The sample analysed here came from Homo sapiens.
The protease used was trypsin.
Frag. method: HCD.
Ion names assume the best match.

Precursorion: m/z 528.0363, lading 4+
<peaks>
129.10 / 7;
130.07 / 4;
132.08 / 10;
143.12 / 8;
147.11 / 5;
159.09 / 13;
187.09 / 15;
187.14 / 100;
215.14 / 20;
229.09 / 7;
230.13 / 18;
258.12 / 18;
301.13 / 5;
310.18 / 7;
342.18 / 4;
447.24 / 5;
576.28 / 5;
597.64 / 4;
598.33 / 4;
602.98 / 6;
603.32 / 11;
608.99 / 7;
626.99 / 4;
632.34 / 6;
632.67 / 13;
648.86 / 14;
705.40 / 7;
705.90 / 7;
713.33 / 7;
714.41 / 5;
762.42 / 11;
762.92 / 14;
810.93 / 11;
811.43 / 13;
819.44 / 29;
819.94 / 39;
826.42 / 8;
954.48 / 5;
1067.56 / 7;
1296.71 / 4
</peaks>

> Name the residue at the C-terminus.
Lysine, K.

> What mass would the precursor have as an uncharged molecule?
2108.116 Da, i.e. (m/z − 1.00728) × 4.

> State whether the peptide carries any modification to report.
No, nothing to report.

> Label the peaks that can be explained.
147.11 is y1 +K | 310.18 is y2 +Y | 447.24 is y3 +H | 576.28 is y4 +E | 713.33 is y5 +H | 826.42 is y6 +L | 954.48 is y7 +Q | 1067.56 is y8 +L | 598.33 is y9^2 +K | 1296.71 is y10 +T | 648.86 is y10^2 | 705.40 is y11^2 +I | 762.42 is y12^2 +N | 819.44 is y13^2 +N | 632.34 is y15^3 +AW | 215.14 is b2 +TL | 129.10 is y1-H2O | 810.93 is y13-NH3^2 | 187.14 is a2 | 229.09 is NN internal | 230.13 is AW-CO internal | 258.12 is AW internal | 301.13 is WN internal | 342.18 is NNI internal | 159.09 is imm. W | 705.90 is y11^2 isotope | 762.92 is y12^2 isotope | 811.43 is y13-NH3^2 isotope | 819.94 is y13^2 isotope

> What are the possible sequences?
TLAWNNITKLQLHEHYK
Confidence in the match: 0.99

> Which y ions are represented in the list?
y1, y2, y3, y4, y5, y6, y7, y8, y9, y10, y11, y12, y13 and y15.

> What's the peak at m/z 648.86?
mz=648.86; ion=y10^2; description=the last 10 residues (TKLQLHEHYK), charge 2+

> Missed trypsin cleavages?
1 altogether: after K9.